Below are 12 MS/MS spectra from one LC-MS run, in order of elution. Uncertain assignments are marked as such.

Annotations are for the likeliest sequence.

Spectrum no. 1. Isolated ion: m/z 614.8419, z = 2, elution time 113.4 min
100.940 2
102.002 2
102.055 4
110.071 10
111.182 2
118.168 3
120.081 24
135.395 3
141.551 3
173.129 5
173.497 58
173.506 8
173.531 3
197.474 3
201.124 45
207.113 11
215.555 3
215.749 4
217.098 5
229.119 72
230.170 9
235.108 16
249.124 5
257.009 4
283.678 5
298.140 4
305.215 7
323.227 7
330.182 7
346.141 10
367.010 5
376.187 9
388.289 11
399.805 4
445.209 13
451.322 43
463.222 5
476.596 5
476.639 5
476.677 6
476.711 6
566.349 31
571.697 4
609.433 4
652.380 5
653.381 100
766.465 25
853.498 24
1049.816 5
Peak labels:
- 102.055: E immonium
- 120.081: F immonium
- 201.124: a2
- 207.113: int FS-CO
- 217.098: int FS-H2O
- 229.119: b2
- 235.108: int FS
- 305.215: intact tag
- 376.187: b3
- 445.209: b4-H2O
- 451.322: y1
- 463.222: b4
- 566.349: y2
- 653.381: y3
- 766.465: y4
- 853.498: y5
Candidate sequences: {"VEFSISDK(+304.21)": "very high"}

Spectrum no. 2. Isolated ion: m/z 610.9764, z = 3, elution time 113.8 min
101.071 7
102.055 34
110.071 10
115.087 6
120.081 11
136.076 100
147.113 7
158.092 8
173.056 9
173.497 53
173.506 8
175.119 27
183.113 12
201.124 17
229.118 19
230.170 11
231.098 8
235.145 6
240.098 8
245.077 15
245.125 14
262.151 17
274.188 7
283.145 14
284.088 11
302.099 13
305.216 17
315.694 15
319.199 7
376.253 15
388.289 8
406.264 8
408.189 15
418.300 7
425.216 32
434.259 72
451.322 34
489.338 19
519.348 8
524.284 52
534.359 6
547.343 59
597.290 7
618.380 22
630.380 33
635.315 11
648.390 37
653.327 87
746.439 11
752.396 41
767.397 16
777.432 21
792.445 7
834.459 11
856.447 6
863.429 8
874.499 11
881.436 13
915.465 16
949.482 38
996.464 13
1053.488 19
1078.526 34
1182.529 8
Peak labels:
- 102.055: E immonium
- 136.076: Y immonium
- 158.092: y1-NH3
- 173.056: int GD
- 175.119: y1
- 201.124: int EV-CO
- 229.118: int EV
- 231.098: int TE
- 245.077: int DE
- 245.125: y2-NH3
- 262.151: y2
- 284.088: int EGD-H2O
- 302.099: int EGD
- 305.216: intact tag
- 406.264: a1
- 408.189: y3-NH3
- 425.216: y3
- 434.259: b1
- 519.348: a2
- 524.284: y4
- 547.343: b2
- 630.380: b3-H2O
- 635.315: y5-H2O
- 648.390: b3
- 653.327: y5
- 752.396: y6
- 777.432: b4
- 834.459: b5
- 863.429: y7-H2O
- 881.436: y7
- 915.465: parent²⁺
- 949.482: b6
- 996.464: y8
- 1053.488: y9
- 1078.526: b7
- 1182.529: y10
Candidate sequences: {"(+304.21)-EITEGDEVEVYSR isolated at M+1": "very high"}

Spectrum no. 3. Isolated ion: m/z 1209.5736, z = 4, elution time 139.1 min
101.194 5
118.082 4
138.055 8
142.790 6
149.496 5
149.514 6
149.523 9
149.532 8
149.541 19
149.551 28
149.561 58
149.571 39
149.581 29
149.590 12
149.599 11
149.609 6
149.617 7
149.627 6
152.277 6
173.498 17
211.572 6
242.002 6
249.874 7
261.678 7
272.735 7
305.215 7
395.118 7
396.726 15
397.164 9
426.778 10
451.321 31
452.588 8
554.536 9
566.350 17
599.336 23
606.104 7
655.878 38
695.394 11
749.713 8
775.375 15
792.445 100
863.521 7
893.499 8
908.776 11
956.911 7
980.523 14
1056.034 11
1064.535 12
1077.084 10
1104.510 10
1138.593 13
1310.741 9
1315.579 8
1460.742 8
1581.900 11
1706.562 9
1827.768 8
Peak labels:
- 305.215: intact tag
- 396.726: y4²⁺
- 426.778: b2²⁺
- 451.321: y1
- 566.350: y2
- 599.336: b5²⁺
- 655.878: b6²⁺
- 695.394: y3
- 792.445: y4
- 893.499: y5
- 980.523: y6
- 1056.034: b13-NH3²⁺
- 1064.535: b13²⁺
- 1138.593: y8
- 1310.741: b6
Candidate sequences: {"(+304.21)-K(+304.21)DEESIPMETEETHLEDTAESQQN(+0.98)GEEGTSTPEDK(+304.21) isolated at M+1": "moderate", "(+304.21)-K(+304.21)DEESIPMETEETHLEDTAESQQNGEEGTSTPEDK(+304.21) isolated at M+2": "very low"}

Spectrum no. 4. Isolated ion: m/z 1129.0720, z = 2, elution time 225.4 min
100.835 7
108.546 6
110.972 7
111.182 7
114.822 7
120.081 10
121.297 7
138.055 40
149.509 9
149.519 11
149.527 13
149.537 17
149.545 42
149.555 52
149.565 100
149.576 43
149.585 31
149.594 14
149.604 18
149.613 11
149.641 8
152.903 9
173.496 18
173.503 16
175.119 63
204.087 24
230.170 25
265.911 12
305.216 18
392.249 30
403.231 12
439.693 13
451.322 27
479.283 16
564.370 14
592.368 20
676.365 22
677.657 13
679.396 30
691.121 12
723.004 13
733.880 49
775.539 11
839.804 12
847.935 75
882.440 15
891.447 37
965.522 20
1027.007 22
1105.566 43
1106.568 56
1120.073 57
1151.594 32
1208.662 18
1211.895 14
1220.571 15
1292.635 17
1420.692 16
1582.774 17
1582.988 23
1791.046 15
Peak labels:
- 120.081: F immonium
- 175.119: y1
- 305.216: intact tag
- 392.249: b1
- 403.231: y3
- 479.283: b2
- 564.370: a3
- 592.368: b3
- 679.396: b4
- 965.522: b7
- 1106.568: y9
- 1120.073: parent-H2O²⁺
- 1151.594: b9
- 1292.635: y11
- 1420.692: y12
Candidate sequences: {"(+304.21)-SSLSSAQADFNQ(+0.98)LAELDR": "low", "(+304.21)-SSLSSAQADFN(+0.98)QLAELDR": "very low", "(+304.21)-SSLSSAQADFNQLAELDR isolated at M+1": "very low"}

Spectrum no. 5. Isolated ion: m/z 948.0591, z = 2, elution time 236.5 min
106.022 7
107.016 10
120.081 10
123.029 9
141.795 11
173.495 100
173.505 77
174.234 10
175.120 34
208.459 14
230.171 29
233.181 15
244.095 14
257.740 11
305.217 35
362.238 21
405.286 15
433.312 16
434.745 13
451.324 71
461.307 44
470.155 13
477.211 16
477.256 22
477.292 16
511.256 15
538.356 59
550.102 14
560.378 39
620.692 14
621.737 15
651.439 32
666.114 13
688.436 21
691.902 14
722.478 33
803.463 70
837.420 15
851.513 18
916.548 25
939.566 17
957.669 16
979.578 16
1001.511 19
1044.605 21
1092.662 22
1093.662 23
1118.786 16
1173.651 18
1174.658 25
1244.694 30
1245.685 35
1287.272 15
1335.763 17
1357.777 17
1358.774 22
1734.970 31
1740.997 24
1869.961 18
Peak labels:
- 244.095: int QD
- 305.217: intact tag
- 362.238: b1
- 433.312: a2
- 451.324: y1
- 461.307: b2
- 538.356: y2
- 560.378: b3
- 651.439: y3
- 688.436: b4
- 722.478: y4
- 803.463: b5
- 851.513: y5
- 916.548: b6
- 979.578: y6
- 1044.605: b7
- 1092.662: y7
- 1093.662: y7+i
- 1173.651: b8
- 1174.658: b8+i
- 1244.694: b9
- 1335.763: y9
- 1357.777: b10
- 1358.774: b10+i
Candidate sequences: {"(+304.21)-GVVQDLQQ(+0.98)AISK(+304.21)": "very high"}

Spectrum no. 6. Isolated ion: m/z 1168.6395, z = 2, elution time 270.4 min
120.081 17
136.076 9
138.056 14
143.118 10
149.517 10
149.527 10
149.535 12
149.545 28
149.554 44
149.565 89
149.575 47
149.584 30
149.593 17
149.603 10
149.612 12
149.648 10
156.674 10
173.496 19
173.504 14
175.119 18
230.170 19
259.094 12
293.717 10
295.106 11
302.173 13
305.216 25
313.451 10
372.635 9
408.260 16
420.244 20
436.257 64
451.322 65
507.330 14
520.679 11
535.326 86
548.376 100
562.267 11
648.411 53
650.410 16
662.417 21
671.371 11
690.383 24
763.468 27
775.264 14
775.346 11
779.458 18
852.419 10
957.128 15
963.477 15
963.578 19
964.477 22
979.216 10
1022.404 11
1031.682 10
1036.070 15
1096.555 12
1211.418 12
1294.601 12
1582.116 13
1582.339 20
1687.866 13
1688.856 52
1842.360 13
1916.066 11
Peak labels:
- 175.119: y1
- 305.216: intact tag
- 408.260: a1
- 436.257: b1
- 507.330: a2
- 535.326: b2
- 648.411: b3
- 690.383: y6
- 963.477: y9
- 964.477: y9+i
- 1687.866: y16
- 1688.856: y16+i
Candidate sequences: {"(+304.21)-MVIPALIQSDTGDSVEVTR isolated at M+1": "low", "(+304.21)-MVIPALIQ(+0.98)SDTGDSVEVTR": "very low"}

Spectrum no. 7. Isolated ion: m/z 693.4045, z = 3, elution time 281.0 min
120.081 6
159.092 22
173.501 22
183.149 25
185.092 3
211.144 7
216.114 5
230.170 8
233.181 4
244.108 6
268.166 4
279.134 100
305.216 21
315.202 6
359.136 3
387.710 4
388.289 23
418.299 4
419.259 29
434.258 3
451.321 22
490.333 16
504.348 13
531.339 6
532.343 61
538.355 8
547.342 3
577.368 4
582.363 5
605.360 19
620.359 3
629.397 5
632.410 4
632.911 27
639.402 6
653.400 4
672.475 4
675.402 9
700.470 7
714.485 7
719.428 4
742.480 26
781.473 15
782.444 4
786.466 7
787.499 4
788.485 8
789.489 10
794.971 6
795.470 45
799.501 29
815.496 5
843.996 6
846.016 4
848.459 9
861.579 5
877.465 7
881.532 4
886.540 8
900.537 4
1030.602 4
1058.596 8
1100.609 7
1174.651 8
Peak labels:
- 159.092: W immonium
- 183.149: int LP-CO
- 211.144: int LP
- 216.114: int GW-CO
- 244.108: int GW
- 268.166: int PLG
- 279.134: y2
- 305.216: intact tag
- 359.136: int GWD
- 419.259: b1
- 490.333: int GK(+304.21)
- 504.348: a2
- 532.343: b2
- 605.360: int DGK(+304.21)
- 629.397: b3
- 700.470: int GK(+304.21)PI
- 714.485: a4
- 742.480: b4
- 786.466: b9-H2O²⁺
- 795.470: b9²⁺
- 799.501: b5
- 843.996: b10²⁺
- 900.537: b11²⁺
- 1100.609: b7
Candidate sequences: {"(+304.21)-NLPLGWDGK(+304.21)PIPY": "very high"}

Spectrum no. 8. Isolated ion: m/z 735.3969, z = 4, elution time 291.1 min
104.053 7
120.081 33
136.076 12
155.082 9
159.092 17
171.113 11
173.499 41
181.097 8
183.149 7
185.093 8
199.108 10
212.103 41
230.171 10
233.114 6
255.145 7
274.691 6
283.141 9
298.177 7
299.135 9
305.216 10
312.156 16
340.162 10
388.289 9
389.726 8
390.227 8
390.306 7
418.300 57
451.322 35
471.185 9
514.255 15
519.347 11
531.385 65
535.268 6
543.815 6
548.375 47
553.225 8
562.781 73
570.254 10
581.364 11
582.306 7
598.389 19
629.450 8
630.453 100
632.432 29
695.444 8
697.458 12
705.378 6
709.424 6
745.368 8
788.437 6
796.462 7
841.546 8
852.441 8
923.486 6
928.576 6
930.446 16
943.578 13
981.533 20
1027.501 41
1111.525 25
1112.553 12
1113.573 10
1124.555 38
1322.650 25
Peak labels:
- 120.081: F immonium
- 136.076: Y immonium
- 155.082: int PG
- 171.113: int TP-CO
- 181.097: int TP-H2O
- 199.108: int TP
- 212.103: int PN
- 255.145: y2-NH3
- 283.141: y4-NH3²⁺
- 299.135: int PNS
- 305.216: intact tag
- 390.306: a1
- 418.300: b1
- 471.185: int PNSN(+0.98)G
- 514.255: y8²⁺
- 531.385: b2
- 562.781: y9²⁺
- 570.254: int PNSN(+0.98)GV
- 582.306: y4
- 630.453: b3
- 745.368: y5
- 841.546: b5
- 928.576: b6
- 930.446: y7
- 1027.501: y8
- 1124.555: y9
- 1322.650: y11
Candidate sequences: {"(+304.21)-LIVPNSN(+0.98)GVITTTPTPPGQYFYPR isolated at M+1": "high"}

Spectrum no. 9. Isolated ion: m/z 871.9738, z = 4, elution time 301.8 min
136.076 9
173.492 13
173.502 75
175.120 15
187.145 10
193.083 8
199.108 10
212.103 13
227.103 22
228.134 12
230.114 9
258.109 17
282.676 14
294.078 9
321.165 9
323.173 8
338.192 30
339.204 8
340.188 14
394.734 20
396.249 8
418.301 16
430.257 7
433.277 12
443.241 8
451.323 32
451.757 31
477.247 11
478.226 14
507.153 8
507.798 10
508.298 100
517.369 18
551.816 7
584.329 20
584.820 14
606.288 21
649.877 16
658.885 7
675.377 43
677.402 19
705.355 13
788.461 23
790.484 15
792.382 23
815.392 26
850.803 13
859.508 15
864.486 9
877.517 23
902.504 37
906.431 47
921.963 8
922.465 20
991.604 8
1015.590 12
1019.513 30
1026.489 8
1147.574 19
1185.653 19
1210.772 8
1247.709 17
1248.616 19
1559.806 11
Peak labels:
- 175.120: y1
- 433.277: b1
- 478.226: y4
- 606.288: y5
- 675.377: b3
- 705.355: y6
- 788.461: b4
- 792.382: y7
- 902.504: b5
- 906.431: y8
- 921.963: y17²⁺
- 1015.590: b6
- 1019.513: y9
- 1147.574: y10
- 1185.653: b8-H2O
- 1248.616: y11
- 1559.806: y14
Candidate sequences: {"(+304.21)-QNQLNLSTLLVNPEGPTLTQLNSVQSSER": "high"}

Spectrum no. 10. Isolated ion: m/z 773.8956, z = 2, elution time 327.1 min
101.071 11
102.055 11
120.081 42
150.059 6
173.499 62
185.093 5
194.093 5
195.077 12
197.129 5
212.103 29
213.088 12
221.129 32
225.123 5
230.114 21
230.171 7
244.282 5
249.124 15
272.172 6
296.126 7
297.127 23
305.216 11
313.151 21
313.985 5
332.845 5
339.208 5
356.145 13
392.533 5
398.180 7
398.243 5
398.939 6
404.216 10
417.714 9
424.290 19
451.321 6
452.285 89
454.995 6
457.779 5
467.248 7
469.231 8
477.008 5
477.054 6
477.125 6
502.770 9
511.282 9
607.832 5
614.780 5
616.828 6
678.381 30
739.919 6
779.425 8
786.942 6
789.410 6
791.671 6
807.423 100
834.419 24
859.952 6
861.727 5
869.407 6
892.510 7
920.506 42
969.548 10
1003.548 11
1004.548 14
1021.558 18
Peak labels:
- 101.071: Q immonium
- 102.055: E immonium
- 120.081: F immonium
- 150.059: y1
- 212.103: int TQ-H2O
- 221.129: int TF-CO
- 230.114: int TQ
- 249.124: int TF
- 297.127: y2
- 305.216: intact tag
- 356.145: int PEE
- 398.180: y3
- 424.290: a1
- 452.285: b1
- 469.231: int PEEL
- 678.381: b3
- 779.425: a4
- 789.410: b4-H2O
- 807.423: b4
- 869.407: y7
- 892.510: a5
- 920.506: b5
- 1003.548: b6-H2O
- 1004.548: b6-H2O+i
- 1021.558: b6
Candidate sequences: {"(+304.21)-FPEELTQTFM": "very high"}

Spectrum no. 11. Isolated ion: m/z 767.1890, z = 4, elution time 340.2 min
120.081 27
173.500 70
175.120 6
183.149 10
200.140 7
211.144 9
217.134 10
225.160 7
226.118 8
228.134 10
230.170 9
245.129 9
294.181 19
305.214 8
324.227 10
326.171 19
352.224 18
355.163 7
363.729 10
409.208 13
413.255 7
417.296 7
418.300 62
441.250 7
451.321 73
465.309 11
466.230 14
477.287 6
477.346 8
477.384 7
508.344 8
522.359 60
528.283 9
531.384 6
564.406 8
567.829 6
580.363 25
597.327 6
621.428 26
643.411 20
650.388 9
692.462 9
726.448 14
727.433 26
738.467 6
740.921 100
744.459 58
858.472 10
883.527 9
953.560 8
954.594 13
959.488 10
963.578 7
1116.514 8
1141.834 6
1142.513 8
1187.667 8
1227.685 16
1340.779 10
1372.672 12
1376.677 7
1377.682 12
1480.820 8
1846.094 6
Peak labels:
- 120.081: F immonium
- 183.149: int PL-CO
- 211.144: int PL
- 217.134: int PF-CO
- 226.118: int PQ
- 245.129: int PF
- 294.181: int PPV
- 305.214: intact tag
- 326.171: int PLD
- 418.300: b1
- 441.250: int FPPV
- 451.321: y1
- 477.287: y7²⁺
- 522.359: y2
- 528.283: int PPVFS
- 597.327: int PLDTGI
- 621.428: y3
- 643.411: b3
- 692.462: y4
- 726.448: b4-H2O
- 727.433: b4-NH3
- 740.921: y12²⁺
- 744.459: b4
- 953.560: y7
- 954.594: b6
- 1187.667: y9
- 1227.685: b9
- 1340.779: b10
Candidate sequences: {"(+304.21)-LPQTPLDTGIPFPPVFSSSSAVAK(+304.21) isolated at M+1": "very high"}

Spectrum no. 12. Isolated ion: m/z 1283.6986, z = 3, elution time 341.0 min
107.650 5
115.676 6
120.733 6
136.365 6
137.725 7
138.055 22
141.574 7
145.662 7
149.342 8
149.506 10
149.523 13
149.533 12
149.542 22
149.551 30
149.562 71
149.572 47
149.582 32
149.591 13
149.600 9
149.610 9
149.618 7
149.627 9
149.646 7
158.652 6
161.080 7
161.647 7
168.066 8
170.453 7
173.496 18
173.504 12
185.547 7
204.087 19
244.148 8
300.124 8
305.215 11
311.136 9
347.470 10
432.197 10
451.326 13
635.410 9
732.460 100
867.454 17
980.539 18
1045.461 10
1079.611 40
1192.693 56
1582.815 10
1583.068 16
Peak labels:
- 305.215: intact tag
- 451.326: y1
- 635.410: y3
- 732.460: y4
- 867.454: b6
- 980.539: b7
- 1079.611: b8
- 1192.693: b9
Candidate sequences: {"(+304.21)-DVGFGSLVLPSGSVAGSLAPSTLPAGNVFN(+0.98)PPSK(+304.21)": "very low", "(+304.21)-DVGFGSLVLPSGSVAGSLAPSTLPAGN(+0.98)VFNPPSK(+304.21)": "very low", "(+304.21)-DVGFGSLVLPSGSVAGSLAPSTLPAGNVFNPPSK(+304.21) isolated at M+1": "very low"}

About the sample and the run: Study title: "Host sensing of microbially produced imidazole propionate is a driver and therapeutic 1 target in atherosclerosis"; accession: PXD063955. Organism: Mus musculus. Digestion protease: trypsin. Acquisition details: instrument Orbitrap Fusion, fragmentation HCD.